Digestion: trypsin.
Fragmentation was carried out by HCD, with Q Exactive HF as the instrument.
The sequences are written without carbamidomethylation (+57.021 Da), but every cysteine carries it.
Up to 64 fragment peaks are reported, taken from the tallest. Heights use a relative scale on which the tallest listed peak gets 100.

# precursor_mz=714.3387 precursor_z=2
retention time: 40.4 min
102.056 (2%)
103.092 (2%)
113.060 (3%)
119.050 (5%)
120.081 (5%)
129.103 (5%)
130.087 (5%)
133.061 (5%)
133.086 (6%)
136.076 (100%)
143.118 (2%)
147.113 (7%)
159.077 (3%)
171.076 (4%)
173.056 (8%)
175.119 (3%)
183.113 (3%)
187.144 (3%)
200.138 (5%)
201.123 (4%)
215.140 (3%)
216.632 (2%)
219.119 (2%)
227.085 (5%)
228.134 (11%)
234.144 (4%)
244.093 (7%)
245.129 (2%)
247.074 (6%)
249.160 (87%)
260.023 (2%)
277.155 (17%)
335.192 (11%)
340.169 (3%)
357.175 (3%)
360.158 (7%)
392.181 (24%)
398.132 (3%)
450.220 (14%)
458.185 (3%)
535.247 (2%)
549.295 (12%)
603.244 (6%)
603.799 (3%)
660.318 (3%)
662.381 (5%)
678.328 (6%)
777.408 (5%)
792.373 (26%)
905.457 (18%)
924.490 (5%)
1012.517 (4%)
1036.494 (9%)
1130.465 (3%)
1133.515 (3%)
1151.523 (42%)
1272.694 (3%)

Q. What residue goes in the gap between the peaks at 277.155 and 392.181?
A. Gap 115.026: aspartate (D), residue mass 115.027.

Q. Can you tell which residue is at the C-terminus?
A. K = lysine.

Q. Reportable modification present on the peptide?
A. No, nothing to report.

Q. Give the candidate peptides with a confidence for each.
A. YIDMLNEVDTSK [0.99]

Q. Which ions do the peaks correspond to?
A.
147.113	y1
234.144	y2
335.192	y3
450.220	y4
678.328	y6
792.373	y7
905.457	y8
1036.494	y9
1151.523	y10
277.155	b2
392.181	b3
129.103	y1-H2O
130.087	y1-NH3
660.318	y6-H2O
1133.515	y10-H2O
249.160	a2
200.138	int(LN-CO)
228.134	int(LN)
244.093	int(NE)
247.074	int(DM)
357.175	int(LNE)
360.158	int(IDM)
458.185	int(NEVD)
102.056	imm. E
136.076	imm. Y

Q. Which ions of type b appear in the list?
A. b2 and b3.